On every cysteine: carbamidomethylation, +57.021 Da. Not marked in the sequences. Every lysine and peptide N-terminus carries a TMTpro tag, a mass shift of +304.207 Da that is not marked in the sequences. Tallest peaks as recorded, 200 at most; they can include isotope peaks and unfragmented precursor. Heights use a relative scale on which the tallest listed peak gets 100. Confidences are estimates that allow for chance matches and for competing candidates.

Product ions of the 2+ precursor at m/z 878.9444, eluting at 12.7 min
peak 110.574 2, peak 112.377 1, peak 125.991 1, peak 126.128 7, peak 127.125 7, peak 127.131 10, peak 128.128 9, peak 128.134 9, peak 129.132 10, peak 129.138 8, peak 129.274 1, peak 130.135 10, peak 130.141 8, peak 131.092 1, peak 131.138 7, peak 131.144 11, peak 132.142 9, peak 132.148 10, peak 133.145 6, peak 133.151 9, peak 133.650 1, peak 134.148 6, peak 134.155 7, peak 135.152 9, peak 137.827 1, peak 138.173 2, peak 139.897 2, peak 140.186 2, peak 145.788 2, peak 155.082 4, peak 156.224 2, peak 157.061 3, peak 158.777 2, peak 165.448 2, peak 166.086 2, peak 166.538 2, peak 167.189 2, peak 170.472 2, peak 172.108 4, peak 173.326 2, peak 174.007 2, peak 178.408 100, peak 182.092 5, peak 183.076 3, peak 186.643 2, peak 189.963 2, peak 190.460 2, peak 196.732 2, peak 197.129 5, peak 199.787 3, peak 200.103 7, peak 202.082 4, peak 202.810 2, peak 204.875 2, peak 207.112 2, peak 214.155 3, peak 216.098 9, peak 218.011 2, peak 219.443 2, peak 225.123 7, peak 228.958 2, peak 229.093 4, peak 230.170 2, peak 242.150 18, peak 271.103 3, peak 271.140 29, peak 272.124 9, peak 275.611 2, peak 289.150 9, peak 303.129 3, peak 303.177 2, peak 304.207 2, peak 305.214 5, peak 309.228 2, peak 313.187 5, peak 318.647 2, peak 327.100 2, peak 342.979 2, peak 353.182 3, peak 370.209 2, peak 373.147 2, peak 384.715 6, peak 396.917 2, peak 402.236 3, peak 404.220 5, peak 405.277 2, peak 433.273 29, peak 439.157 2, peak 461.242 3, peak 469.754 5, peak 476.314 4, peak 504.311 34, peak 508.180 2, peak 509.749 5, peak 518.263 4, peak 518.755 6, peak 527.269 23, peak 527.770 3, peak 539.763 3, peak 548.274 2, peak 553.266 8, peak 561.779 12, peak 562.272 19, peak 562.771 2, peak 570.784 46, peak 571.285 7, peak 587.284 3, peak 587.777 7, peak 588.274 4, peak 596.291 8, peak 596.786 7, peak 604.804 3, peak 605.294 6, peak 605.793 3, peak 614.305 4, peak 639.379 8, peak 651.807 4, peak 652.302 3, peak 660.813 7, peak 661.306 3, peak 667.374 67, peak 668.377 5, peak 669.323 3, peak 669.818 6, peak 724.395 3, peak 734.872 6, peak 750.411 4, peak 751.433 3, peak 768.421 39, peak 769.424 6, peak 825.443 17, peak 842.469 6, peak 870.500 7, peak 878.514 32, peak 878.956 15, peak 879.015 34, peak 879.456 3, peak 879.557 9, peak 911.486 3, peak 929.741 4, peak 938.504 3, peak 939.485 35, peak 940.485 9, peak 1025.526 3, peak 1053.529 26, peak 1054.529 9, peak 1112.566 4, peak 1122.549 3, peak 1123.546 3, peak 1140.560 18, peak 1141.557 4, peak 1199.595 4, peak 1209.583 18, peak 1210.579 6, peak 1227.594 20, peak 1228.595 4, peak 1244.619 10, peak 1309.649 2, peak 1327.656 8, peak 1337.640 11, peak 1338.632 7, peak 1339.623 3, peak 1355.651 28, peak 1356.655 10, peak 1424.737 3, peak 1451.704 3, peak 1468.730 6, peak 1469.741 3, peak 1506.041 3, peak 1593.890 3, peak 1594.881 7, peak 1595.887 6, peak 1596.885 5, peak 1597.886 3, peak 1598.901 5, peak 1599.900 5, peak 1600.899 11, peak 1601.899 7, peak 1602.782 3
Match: QAYTGNNSSQIQAA
Confidence: secure, 99%
Modified residues: only the fixed ones
Elemental formula: C67[13C]7H118N20[15N]2O27
Monoisotopic mass: 1755.8712 Da
Share of listed intensity explained: 52%
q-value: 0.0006
From protein: Mitochondrial import receptor subunit TOM70 (TOMM70, O94826)
Position in protein: 448-461
Protein's organism: Homo sapiens
Assignments: 289.150 (y3); 402.236 (y4); 433.273 (b1); 504.311 (b2); 667.374 (b3); 768.421 (b4); 825.443 (b5); 939.485 (b6); 1053.529 (b7); 1140.560 (b8); 1227.594 (b9); 1355.651 (b10); 1468.730 (b11); 271.140 (y3-18); 272.124 (y3-17); 750.411 (b4-18); 1122.549 (b8-18); 1209.583 (b9-18); 1337.640 (b10-18); 1451.704 (b11-17); 405.277 (a1); 476.314 (a2); 639.379 (a3); 911.486 (a6); 1112.566 (a8); 1199.595 (a9); 1327.656 (a10); 172.108 (internal-QA-28); 200.103 (internal-QA); 202.082 (internal-NS); 214.155 (internal-QI-28); 216.098 (internal-SQ); 229.093 (internal-NN); 242.150 (internal-QI); 303.129 (internal-SSQ); 313.187 (internal-IQA); 370.209 (internal-QIQ); 373.147 (internal-GNNS); 305.214 (whole tag); 126.128 (reporter); 127.125 (reporter); 127.131 (reporter); 128.128 (reporter); 128.134 (reporter); 129.132 (reporter); 129.138 (reporter); 130.135 (reporter); 130.141 (reporter); 131.138 (reporter); 131.144 (reporter); 132.142 (reporter); 132.148 (reporter); 133.145 (reporter); 133.151 (reporter); 134.148 (reporter); 134.155 (reporter); 135.152 (reporter); 668.377 (b3 M+1); 769.424 (b4 M+1); 940.485 (b6 M+1); 1054.529 (b7 M+1); 1123.546 (b8-18 M+1); 1141.557 (b8 M+1); 1210.579 (b9-18 M+1); 1228.595 (b9 M+1); 1356.655 (b10 M+1); 1469.741 (b11 M+1)

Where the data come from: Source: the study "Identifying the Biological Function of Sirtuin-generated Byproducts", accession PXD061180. The sample was prepared from Homo sapiens. Sample conditions: strain: HCT116; material: cell lysate; extract: soluble fraction after 48-58 °C heat gradient; multiplexed treatments: water control, O-acetyl-ADP-ribose, ADP-ribose, nicotinamide, NAD, AMP (1 mM each). Protein cleavage by trypsin. Fragmentation: HCD; instrument: Orbitrap Fusion Lumos.